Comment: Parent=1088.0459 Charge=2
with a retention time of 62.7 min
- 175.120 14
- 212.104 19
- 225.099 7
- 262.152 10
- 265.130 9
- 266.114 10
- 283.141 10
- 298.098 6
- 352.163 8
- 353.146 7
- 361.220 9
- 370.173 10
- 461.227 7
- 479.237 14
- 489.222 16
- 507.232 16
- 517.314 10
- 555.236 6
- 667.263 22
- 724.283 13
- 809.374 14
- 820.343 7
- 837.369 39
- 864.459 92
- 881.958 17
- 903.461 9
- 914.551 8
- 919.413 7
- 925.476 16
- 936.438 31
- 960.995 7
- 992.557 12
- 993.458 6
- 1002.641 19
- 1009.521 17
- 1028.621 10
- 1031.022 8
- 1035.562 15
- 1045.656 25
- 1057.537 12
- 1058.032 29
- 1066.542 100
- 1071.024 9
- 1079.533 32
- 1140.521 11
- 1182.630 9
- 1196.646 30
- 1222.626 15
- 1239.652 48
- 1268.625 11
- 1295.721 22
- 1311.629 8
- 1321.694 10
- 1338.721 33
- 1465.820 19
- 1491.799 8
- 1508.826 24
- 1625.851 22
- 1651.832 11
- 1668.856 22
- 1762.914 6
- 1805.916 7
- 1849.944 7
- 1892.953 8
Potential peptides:
1) NPASHC[Carbamidomethyl]GIVGFK[Carbamyl]PSYGVVSR 0.90
Molecular formula: C95H147N29O28S | Mass error: +3.7 ppm | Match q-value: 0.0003 | Protein: Glutamyl-tRNA(Gln) amidotransferase subunit A (gatA, Q6LX43) | Taxon: Methanococcus maripaludis | Measured neutral mass: 2174.077 Da | Order not shown by the fragments: P13-Y15, G16-V17
Matched peaks:
y1: 175.12
y2: 262.15
y3: 361.22
y5: 517.31
y8: 864.46
y9: 1035.56
y10: 1182.63
y11: 1239.65
y12: 1338.72
y14: 1508.83
y15: 1668.86
y16: 1805.92
y16++: 903.46
y17: 1892.95
y19++: 1031.02
b2: 212.10
b3: 283.14
b4: 370.17
b5: 507.23
b6: 667.26
b7: 724.28
b8: 837.37
b9: 936.44
b10: 993.46
b11: 1140.52
b12: 1311.63
y11-NH3: 1222.63
y12-NH3: 1321.69
y14-NH3: 1491.80
y15-NH3: 1651.83
b3-H2O: 265.13
b3-NH3: 266.11
b4-H2O: 352.16
b4-NH3: 353.15
b5-H2O: 489.22
b8-NH3: 820.34
b9-NH3: 919.41
a5: 479.24
a8: 809.37
precursor-NH3++: 1079.53
internal SH: 225.10
internal HC[Carbamidomethyl]: 298.10

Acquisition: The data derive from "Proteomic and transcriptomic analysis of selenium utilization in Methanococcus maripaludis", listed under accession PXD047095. In terms of species, the sample is from Methanococcus maripaludis. Recorded for this sample: strain: JJ (DSM 2067); genome: CP026606; material: cells; medium: McSe medium. enzyme=trypsin. Instrument used: Q Exactive. Fragmentation used: HCD.